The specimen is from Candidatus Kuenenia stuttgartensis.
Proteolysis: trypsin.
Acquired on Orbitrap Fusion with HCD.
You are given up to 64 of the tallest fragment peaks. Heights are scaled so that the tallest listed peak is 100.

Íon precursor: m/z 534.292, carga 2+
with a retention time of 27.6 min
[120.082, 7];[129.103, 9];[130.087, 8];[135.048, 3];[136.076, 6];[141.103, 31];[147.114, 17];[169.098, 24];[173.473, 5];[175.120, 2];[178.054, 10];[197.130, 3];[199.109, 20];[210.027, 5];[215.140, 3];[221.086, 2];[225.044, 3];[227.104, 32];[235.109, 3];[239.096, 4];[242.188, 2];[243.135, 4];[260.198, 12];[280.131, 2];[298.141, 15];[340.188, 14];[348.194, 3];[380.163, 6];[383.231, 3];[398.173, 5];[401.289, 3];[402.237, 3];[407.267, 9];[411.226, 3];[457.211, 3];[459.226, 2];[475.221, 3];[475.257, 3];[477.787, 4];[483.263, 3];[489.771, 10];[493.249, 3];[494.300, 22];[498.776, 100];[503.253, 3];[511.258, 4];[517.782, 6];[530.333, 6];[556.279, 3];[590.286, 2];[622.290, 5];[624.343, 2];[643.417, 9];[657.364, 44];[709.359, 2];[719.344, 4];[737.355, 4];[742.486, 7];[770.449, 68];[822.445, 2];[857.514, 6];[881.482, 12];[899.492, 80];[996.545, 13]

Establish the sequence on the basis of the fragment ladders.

The precursor, m/z 534.292 with charge state 2+, has neutral mass 1066.569 Da.

y ladder (C-terminus first), start = water + proton (19.018):
y1 147.114: +128.096 = K
y2 260.198: +113.084 = L/I
y3 407.267: +147.069 = F
y4 494.300: +87.033 = S
y5 657.364: +163.064 = Y
y6 770.449: +113.085 = L/I
y7 899.492: +129.043 = E
y8 996.545: +97.053 = P
Last y -> MH+ (whole peptide): 71.03 = A

Reading from the N-terminal end, the b series starts at a proton (1.007):
b2 169.098: +168.091 = a gap that could be A + P
b3 298.141: +129.043 = E
b4 411.226: +113.085 = L/I

The peptide APELYSFLK is the match, with a theoretical mass of 1066.570 Da. The mass differences alone cannot distinguish L from I.

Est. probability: 99%
Assignments:
498.776 y8 2+
899.492 y7
770.449 y6
657.364 y5
227.104 int(PE)
141.103 a2
169.098 b2
494.300 y4
199.109 int(PE-CO)
147.114 y1
298.141 b3
340.188 int(PEL)
996.545 y8
260.198 y2
881.482 y7-H2O
489.771 y8-H2O 2+
407.267 y3
129.103 y1-H2O
130.087 y1-NH3
120.082 immonium F
136.076 immonium Y
380.163 int(YSF-H2O)
398.173 int(YSF)
737.355 int(PELYSF)
243.135 int(EL)
511.258 int(LYSF)
556.279 b5-H2O
503.253 int(PELY)
215.140 int(EL-CO)
383.231 a4
411.226 b4
235.109 int(SF)
348.194 int(SFL)
280.131 b3-H2O
590.286 int(PELYS)
242.188 y2-H2O
Further peaks fit a co-eluting peptide: NPDVLELIR (2+, m/z 534.81): y1 175.120, y3 401.289, y4 530.333, y5 643.417, y6 742.486, y7 857.514